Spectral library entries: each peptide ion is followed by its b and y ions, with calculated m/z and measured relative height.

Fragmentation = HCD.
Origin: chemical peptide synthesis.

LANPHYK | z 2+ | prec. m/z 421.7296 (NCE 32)
147.1128   170 y1
185.1284   490 b2
310.1761   260 y2
365.1876   60 y6²⁺
447.2350   750 y3
544.2878   1000 y4
658.3307   330 y5
729.3679   830 y6

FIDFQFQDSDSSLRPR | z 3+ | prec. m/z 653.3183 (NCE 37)
175.1190   180 y1
261.1598   290 b2
272.1717   300 y2
358.2141   1000 y6²⁺
376.1867   340 b3
415.7276   80 y7²⁺
459.2436   580 y8²⁺
516.7571   100 y9²⁺
580.7864   150 y10²⁺
654.3206   440 y11²⁺
715.4210   490 y6
718.3499   120 y12²⁺
791.8840   460 y13²⁺
830.4479   50 y7
849.3975   500 y14²⁺
917.4799   80 y8
1032.5068   70 y9

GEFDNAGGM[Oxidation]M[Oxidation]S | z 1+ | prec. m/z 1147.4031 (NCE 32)
253.0853   1000 y2
400.1207   560 y3
449.1667   120 b4
457.1421   300 y4
514.1636   600 y5
563.2096   130 b5
585.2007   510 y6
634.2467   250 b6
699.2437   140 y7
895.3251   150 b9
961.3390   140 y9

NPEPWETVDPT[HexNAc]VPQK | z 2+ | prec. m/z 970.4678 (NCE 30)
212.1030   540 b2
275.1714   20 y2
341.1456   510 b3
372.2242   1000 y3
471.2926   50 y4
753.3203   80 b6
800.3987   10 y12²⁺
872.4724   110 y6
953.4363   60 b8
987.4993   50 y7
1068.4633   150 b9
1086.5677   20 y8
1187.6154   40 y9
1316.6580   20 y10
1599.7900   100 y12

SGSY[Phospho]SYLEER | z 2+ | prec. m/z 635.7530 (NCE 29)
145.0608   150 b2
175.1190   250 y1
232.0928   150 b3
304.1616   300 y2
433.2041   660 y3
475.1225   120 b4
546.2882   570 y4
563.7263   550 y8²⁺
592.2370   230 y9²⁺
709.3515   540 y5
725.2178   40 b6
796.3835   1000 y6
1039.4132   500 y7
1126.4452   190 y8

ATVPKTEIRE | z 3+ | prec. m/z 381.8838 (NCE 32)
173.0921   140 b2
209.1264   20 y3²⁺
304.1616   30 y2
388.2191   140 y6²⁺
417.2456   250 y3
436.7455   510 y7²⁺
486.2797   20 y8²⁺
546.2882   150 y4
647.3359   1000 y5
775.4308   450 y6
872.4836   350 y7

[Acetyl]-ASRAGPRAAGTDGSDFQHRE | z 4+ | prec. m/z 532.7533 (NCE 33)
148.0604   20 y1
221.1139   60 y3²⁺
285.1432   20 y4²⁺
294.1631   40 b9³⁺
304.1616   110 y2
357.1881   20 b3
358.6774   170 y5²⁺
369.7039   30 b7²⁺
416.1908   60 y6²⁺
428.2252   10 b4
440.7410   20 b9²⁺
441.2205   420 y3
459.7068   40 y7²⁺
469.2518   70 b10²⁺
485.2467   10 b5
488.2176   80 y8²⁺
519.7756   140 b11²⁺
569.2791   310 y4
577.2891   610 b12²⁺
605.7998   330 b13²⁺
624.7656   20 y11²⁺
649.3158   150 b14²⁺
660.9843   10 b19³⁺
706.8293   1000 b15²⁺
716.3475   140 y5
780.3635   80 b16²⁺
831.3744   80 y6
844.3928   40 b17²⁺
975.4279   10 y8

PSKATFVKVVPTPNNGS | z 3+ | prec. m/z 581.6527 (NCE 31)
106.0499   460 y1
157.0972   130 b3²⁺
163.0713   230 y2
185.0921   160 b2
277.1143   160 y3
313.1870   270 b3
384.2242   130 b4
391.1572   30 y4
430.2554   230 b8²⁺
479.7896   670 b9²⁺
485.2718   80 b5
488.2100   480 y5
529.3239   1000 b10²⁺
577.8502   130 b11²⁺
628.3741   780 b12²⁺
632.3402   120 b6
686.3104   180 y7
731.4086   550 b7
733.9219   280 b14²⁺
790.9434   120 b15²⁺
859.5036   130 b8
1057.6405   190 b10
1255.7408   50 b12

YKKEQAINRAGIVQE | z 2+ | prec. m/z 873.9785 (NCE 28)
148.0604   10 y1
276.1190   230 y2
292.1656   300 b2
375.1874   160 y3
420.2605   120 b3
545.2930   40 y5
549.3031   250 b4
566.3171   30 b9²⁺
601.8356   20 b10²⁺
616.3301   50 y6
630.3464   50 b11²⁺
677.3617   140 b5
686.8884   410 b12²⁺
728.3994   980 y13²⁺
736.4226   700 b13²⁺
748.3988   150 b6
772.4312   80 y7
792.4468   300 y14²⁺
800.4519   1000 b14²⁺
861.4828   170 b7
886.4741   290 y8
975.5258   50 b8
999.5582   230 y9
1070.5953   280 y10
1131.6270   70 b9
1198.6538   280 y11
1202.6641   90 b10
1327.6964   380 y12
1372.7695   160 b12
1455.7914   140 y13
1471.8380   150 b13